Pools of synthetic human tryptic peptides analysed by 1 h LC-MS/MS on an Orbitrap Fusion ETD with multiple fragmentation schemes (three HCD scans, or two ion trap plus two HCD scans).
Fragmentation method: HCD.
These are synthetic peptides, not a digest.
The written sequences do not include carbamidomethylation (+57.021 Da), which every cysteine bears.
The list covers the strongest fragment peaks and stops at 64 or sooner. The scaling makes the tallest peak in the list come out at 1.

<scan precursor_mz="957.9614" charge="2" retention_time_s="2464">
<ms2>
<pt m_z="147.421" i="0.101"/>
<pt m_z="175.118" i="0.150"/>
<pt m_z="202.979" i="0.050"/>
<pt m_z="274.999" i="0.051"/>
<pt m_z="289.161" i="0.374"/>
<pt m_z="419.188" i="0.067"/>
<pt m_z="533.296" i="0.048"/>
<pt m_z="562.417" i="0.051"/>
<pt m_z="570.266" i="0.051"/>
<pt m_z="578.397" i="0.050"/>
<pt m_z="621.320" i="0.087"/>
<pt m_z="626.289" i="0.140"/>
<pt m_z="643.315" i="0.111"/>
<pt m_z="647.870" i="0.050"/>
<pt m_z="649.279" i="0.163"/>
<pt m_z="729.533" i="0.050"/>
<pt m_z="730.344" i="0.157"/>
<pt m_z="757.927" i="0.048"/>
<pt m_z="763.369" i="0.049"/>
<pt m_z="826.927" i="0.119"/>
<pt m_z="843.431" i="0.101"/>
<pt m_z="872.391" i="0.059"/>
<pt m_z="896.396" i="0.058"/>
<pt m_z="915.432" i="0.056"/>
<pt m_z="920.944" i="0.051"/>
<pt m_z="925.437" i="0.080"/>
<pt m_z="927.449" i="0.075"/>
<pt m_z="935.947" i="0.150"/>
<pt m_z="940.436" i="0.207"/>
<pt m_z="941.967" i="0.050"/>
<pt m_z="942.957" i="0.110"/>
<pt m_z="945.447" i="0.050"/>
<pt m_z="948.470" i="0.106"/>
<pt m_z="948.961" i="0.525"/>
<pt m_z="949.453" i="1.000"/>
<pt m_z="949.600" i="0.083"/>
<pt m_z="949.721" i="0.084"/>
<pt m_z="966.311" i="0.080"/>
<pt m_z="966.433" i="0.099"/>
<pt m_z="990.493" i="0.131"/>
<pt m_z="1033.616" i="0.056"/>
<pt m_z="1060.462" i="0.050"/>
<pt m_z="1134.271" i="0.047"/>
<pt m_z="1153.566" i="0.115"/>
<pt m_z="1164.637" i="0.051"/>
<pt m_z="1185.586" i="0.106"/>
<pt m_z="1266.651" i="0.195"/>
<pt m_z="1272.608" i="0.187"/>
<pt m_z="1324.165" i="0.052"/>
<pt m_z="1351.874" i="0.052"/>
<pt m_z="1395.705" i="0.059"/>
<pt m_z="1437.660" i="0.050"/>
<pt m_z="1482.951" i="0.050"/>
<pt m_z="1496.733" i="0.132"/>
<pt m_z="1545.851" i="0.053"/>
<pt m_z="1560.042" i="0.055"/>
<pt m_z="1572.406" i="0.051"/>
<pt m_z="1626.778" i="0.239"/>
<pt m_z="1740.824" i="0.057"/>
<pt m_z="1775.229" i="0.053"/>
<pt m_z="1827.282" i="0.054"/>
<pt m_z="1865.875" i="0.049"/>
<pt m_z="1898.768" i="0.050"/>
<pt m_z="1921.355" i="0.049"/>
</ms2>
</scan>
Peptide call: MMRTELYFLSPQENR
Probability correct: 99%
Mods: none | Precursor mass error: -2.4 ppm | Explained intensity: 60% | Cleavages seen: 11 of 14 | Precursor neutral mass: 1913.908 Da | Residues the ladder does not order: P11-E13
Peak assignments:
175.118 → y1
289.161 → y2
419.188 → b3
626.289 → y5-NH3
643.315 → y5
649.279 → b5
730.344 → y6
826.927 → y13 2+
843.431 → y7
925.437 → b7
948.961 → prec-H2O 2+
949.453 → prec-NH3 2+
990.493 → y8
1153.566 → y9
1185.586 → b9
1266.651 → y10
1272.608 → b10
1395.705 → y11
1496.733 → y12
1626.778 → b13
1740.824 → b14